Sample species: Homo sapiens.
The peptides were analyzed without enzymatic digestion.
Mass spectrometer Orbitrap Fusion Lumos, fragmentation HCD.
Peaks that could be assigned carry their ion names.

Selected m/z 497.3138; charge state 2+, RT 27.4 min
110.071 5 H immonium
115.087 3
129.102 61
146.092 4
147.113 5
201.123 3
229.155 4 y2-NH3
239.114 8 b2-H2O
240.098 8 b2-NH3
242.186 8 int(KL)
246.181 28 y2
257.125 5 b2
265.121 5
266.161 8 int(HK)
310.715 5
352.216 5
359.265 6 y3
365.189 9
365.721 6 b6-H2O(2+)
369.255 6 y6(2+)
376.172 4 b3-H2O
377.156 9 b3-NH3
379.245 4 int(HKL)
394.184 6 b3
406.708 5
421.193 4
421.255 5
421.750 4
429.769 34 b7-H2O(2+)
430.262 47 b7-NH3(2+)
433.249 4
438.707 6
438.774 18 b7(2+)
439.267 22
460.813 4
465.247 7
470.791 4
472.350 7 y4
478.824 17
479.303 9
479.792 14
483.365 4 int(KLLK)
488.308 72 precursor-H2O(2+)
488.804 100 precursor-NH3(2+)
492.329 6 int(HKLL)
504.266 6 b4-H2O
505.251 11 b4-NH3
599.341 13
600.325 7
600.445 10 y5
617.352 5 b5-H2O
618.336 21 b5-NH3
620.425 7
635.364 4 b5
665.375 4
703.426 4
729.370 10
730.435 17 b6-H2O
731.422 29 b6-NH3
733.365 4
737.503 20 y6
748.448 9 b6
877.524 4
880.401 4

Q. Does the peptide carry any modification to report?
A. No, none to report.

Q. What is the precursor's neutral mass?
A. A neutral mass of 992.613 Da follows from (m/z − 1.00728) × 2.

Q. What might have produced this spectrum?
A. {"QQHKLLKV": "almost certain"}

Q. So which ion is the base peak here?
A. The peak at m/z 488.804 is precursor-NH3(2+): the whole peptide after loss of ammonia.

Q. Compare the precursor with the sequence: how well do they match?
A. That is an error of -0.1 ppm, since the calculated m/z is 497.3138.

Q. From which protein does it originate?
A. Putative endoplasmin-like protein (HSP90B2P, Q58FF3), residues 109 to 116 (other genes whose proteins hold it: 1).